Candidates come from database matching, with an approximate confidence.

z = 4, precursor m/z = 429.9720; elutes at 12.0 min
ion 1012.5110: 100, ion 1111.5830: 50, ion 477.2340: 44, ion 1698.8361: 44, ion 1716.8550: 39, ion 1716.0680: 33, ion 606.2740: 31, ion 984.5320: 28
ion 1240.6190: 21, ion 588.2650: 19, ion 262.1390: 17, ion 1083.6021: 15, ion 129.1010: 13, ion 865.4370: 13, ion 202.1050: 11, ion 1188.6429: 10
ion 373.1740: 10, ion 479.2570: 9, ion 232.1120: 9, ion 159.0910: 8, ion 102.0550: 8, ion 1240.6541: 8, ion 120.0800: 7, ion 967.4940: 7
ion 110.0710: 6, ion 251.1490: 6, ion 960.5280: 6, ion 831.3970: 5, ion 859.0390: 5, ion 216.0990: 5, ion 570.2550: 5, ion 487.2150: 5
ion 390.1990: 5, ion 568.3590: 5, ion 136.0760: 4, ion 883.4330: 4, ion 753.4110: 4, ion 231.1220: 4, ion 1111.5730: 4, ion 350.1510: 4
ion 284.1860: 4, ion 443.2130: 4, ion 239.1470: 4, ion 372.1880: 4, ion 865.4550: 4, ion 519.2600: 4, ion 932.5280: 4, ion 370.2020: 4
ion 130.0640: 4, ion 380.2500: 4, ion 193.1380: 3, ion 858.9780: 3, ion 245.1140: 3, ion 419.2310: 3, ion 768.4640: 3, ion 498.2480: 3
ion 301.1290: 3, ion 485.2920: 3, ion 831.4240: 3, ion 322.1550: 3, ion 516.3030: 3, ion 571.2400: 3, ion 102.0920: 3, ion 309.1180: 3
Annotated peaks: 262.1390: y2 | 390.1990: y3 | 477.2340: y4 | 606.2740: y5 | 516.3030: b4 | 865.4550: b6 | 1012.5110: b7 | 1111.5830: b8 | 1240.6190: b9 | 245.1140: y2-NH3 | 372.1880: y3-H2O | 373.1740: y3-NH3 | 588.2650: y5-H2O | 498.2480: b7-NH3²⁺ | 984.5320: a7 | 1083.6021: a8 | 1716.8550: p | 216.0990: int SQ | 251.1490: int HL | 301.1290: int HY | 322.1550: int YW-CO | 350.1510: int YW | 487.2150: int HYW | 102.0550: imm E | 110.0710: imm H | 120.0800: imm F | 136.0760: imm Y | 159.0910: imm W
Shortlist:
- KHLHYWFVESQKD (0.99)
PTMs: none | Molecular formula: C81H113N21O21 | Theoretical neutral mass: 1715.8420 Da | Bonds covered: 7 of 12 | Taxon: Homo sapiens

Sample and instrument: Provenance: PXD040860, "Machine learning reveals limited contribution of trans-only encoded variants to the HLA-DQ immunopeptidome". The sample was taken from Homo sapiens. Experimental condition: run type: fraction series; strain: IHW09061; material: HLA-homozygous B lymphoblastoid cells; medium: RPMI with 15% fetal bovine serum and sodium pyruvate; extract: HLA-DQ-bound peptides (SPVL3 antibody affinity eluate); fraction: RP-HPLC fraction 21. Keep in mind that nobody digested this sample with a protease before measuring it. Note that the instrument was TripleTOF 5600.